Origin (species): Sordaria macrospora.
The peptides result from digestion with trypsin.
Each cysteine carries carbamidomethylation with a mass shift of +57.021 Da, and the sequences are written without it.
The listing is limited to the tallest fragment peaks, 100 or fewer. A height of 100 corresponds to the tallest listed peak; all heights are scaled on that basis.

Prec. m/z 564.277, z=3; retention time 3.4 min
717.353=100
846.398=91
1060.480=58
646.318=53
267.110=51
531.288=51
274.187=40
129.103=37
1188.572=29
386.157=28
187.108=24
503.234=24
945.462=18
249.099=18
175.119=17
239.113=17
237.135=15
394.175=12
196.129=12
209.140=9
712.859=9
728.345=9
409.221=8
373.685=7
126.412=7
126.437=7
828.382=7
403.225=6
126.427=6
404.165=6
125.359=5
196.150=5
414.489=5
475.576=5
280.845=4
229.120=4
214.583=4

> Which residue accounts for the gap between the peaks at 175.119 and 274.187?
gap=99.068; residue=valine (V); residue mass=99.068

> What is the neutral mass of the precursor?
1689.809 Da, which is the difference m/z − 1.00728 multiplied by 3.

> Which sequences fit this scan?
HEHVKDVEADQEVR
Conf.: 99%
Alternative assignments: none in contention

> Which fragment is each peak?
175.119: y1
274.187: y2
403.225: y3
531.288: y4
646.318: y5
717.353: y6
846.398: y7
945.462: y8
1060.480: y9
1188.572: y10
712.859: y12++
475.576: y12+++
267.110: b2
404.165: b3
503.234: b4
373.685: b6++
828.382: y7-H2O
249.099: b2-H2O
386.157: b3-H2O
728.345: b6-H2O
239.113: a2
209.140: internal HV-CO
229.120: internal VE
237.135: internal HV